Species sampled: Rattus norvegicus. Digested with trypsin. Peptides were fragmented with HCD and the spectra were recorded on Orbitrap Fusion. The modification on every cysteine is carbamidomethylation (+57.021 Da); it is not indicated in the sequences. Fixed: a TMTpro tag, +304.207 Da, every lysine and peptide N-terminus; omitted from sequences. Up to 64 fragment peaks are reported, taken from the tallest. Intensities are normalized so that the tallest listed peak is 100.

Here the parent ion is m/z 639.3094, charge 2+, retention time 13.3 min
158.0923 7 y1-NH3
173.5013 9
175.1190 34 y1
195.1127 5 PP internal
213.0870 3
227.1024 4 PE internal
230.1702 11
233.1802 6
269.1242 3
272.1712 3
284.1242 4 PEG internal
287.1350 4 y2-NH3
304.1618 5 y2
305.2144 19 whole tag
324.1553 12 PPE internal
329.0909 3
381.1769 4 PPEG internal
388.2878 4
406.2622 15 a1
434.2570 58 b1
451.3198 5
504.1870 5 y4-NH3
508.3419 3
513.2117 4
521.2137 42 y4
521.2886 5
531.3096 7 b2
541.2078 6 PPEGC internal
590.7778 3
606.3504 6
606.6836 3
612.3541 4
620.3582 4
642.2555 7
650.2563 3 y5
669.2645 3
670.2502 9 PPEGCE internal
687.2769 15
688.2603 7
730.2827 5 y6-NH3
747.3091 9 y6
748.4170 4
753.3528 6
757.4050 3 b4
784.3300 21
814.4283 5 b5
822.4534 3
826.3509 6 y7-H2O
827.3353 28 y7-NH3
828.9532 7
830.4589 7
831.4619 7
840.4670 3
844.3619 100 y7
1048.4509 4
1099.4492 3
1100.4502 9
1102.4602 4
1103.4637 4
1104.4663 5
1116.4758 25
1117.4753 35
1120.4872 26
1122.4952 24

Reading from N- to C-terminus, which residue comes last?
Arginine, i.e. R.

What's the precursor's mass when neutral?
(m/z − 1.00728) × 2 = 1276.604 Da.

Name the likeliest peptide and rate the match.
EPPEGCER (confidence 99%)

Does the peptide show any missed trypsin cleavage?
None present.

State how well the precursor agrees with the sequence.
Theoretical m/z 639.3094; mass error 0.0 ppm.

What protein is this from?
Family with sequence similarity 117, member B (Fam117b, F1M8D5), residues 464 to 471 (other genes whose proteins hold it: 2).

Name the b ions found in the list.
b1, b2, b4 and b5.